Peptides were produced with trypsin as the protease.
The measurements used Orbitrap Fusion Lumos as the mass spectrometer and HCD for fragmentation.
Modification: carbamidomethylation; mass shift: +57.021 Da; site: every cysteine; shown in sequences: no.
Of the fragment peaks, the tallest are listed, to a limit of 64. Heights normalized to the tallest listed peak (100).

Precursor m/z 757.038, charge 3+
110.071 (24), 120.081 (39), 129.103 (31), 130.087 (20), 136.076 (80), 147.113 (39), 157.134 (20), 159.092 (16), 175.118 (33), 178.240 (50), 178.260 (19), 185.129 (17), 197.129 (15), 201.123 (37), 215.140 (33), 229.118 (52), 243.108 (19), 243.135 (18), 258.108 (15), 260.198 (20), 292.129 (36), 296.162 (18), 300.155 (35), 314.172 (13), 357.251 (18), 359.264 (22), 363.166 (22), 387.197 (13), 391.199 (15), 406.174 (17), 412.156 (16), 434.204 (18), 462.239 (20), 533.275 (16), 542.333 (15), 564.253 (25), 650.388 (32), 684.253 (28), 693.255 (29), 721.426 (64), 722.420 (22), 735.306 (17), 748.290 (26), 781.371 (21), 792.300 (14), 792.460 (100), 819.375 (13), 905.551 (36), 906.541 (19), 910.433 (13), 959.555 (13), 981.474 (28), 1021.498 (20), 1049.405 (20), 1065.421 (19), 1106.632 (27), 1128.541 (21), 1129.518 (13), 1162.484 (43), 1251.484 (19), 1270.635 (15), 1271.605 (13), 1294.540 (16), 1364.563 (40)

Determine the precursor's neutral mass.
M = (m/z − 1.00728) × 3 = 2268.092 Da.

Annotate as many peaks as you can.
y1 +K (147.11), y2 +I (260.20), y3 +V (359.26), y5 +YQ (650.39), y6 +A (721.43), y7 +A (792.46), y8 +L (905.55), b2 +ID (229.12), b3 +A (300.16), b10 (1162.48), b12 +MA (1364.56), y1-H2O (129.10), y1-NH3 (130.09), y9-NH3 (959.56), a2 (201.12), int(AL-CO) (157.13), int(AL) (185.13), int(DAA) (258.11), int(YQ) (292.13), int(AYQ) (363.17), int(YQV) (391.20), int(AAYQ) (434.20), immonium H (110.07), immonium F (120.08), immonium Y (136.08)

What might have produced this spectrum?
- IDAAYFHNDDMALAAYQVIK (confidence 99%)

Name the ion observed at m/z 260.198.
Peak m/z 260.198 -> y2: the last 2 residues (IK), charge 1+.

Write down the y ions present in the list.
y1, y2, y3, y5, y6, y7 and y8.

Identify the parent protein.
Monosaccharide ABC transporter substrate-binding protein, CUT2 family (Moth_0699, Q2RKM1), residues 234 to 253.